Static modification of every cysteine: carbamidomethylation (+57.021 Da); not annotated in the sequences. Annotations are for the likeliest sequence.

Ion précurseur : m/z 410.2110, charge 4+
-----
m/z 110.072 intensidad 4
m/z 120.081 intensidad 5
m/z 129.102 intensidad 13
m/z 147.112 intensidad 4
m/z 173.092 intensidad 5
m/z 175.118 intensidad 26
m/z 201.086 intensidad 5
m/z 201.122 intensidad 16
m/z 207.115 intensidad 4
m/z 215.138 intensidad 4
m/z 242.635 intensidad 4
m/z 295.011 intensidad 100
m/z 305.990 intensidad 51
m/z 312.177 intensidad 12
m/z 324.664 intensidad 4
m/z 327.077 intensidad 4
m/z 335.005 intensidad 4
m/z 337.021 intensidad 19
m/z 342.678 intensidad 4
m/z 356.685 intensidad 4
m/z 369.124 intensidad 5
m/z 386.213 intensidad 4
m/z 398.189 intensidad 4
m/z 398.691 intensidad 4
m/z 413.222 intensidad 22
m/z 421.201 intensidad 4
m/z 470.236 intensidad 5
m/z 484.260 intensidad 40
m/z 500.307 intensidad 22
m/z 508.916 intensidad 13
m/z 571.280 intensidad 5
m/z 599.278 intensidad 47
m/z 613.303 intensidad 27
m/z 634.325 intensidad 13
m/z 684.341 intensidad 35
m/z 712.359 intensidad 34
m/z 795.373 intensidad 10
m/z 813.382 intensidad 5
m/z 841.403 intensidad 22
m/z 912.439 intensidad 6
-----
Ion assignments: imm(H) (110.072); internal-AT (173.092); y1 (175.118); internal-EA (201.086); b2 (201.122); y3^2 (207.115); y4^2 (242.635); y2 (312.177); b6^2 (356.685); y7-H2O^2 (398.189); y3 (413.222); internal-SRPE (470.236); y4 (484.260); y13^3 (508.916); y5 (613.303); y6 (684.341); b6 (712.359); y7-H2O (795.373); y7 (813.382)
Putative peptide: ISRPEELEAEATHR - 99%
Molecular formula: C68H112N22O25
Calculated mass: 1636.8169 Da
Precursor mass error: -1.2 ppm
Intensity explained: 44%
Cleavages seen: 10 of 13
From protein: Dihydropyrimidinase-related protein 5 (DPYSL5, Q9BPU6)
Protein positions: 218-231
Protein's organism: Homo sapiens
Residues whose order the peaks leave open: R3-E6

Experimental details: Species sampled: Homo sapiens. Fragment ions were generated by HCD.